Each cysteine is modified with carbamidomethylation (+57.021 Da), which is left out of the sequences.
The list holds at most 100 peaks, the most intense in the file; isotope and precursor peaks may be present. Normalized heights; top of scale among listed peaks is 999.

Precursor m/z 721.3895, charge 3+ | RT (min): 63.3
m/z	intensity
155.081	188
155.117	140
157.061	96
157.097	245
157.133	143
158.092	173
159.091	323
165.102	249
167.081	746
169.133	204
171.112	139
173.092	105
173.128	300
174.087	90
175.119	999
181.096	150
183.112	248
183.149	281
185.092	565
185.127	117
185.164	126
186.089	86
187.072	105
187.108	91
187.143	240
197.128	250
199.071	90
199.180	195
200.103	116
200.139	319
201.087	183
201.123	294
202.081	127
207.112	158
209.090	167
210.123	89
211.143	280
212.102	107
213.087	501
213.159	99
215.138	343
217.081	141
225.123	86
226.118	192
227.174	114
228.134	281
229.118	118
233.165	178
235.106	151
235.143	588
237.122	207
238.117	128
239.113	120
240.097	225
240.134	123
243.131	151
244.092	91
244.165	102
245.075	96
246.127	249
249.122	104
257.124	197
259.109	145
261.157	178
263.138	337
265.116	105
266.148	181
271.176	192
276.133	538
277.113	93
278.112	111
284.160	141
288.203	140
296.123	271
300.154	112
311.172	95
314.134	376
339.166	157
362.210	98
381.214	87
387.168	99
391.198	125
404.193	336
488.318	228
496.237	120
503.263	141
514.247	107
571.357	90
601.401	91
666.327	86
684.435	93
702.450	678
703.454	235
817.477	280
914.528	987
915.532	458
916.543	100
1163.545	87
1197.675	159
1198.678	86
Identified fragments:
158.092  y(1)-NH3
175.119  y(1)
259.109  b(2)-NH3
266.148  internal-PSV-H2O
271.176  y(2)-NH3
276.133  b(2)
284.160  internal-PSV
288.203  y(2)
296.123  internal-EPS-H2O
300.154  internal-VAE
314.134  internal-EPS
362.210  internal-VYV
381.214  internal-PSVP
387.168  b(3)-NH3
391.198  internal-QVY
404.193  b(3)
488.318  y(4)
496.237  internal-PSVPD
503.263  b(4)
514.247  internal-PDTIS
601.401  y(5)
666.327  b(5)
684.435  y(6)-H2O
702.450  y(6)
703.454  y(6) iso1
817.477  y(7)
914.528  y(8)
915.532  y(8) iso1
916.543  y(8) iso2
1197.675  y(11)
1198.678  y(11) iso1
What it could be: {"FQQVYVAEPSVPDTISILR": "99%"}
Mods: none; Molecular formula: C99H156N24O30; Theoretical neutral mass: 2161.1419 Da; Cleavages seen: 12 of 18; Neutral mass: 2161.147 Da

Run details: The digest was prepared with trypsin. Fragment ions were generated by HCD.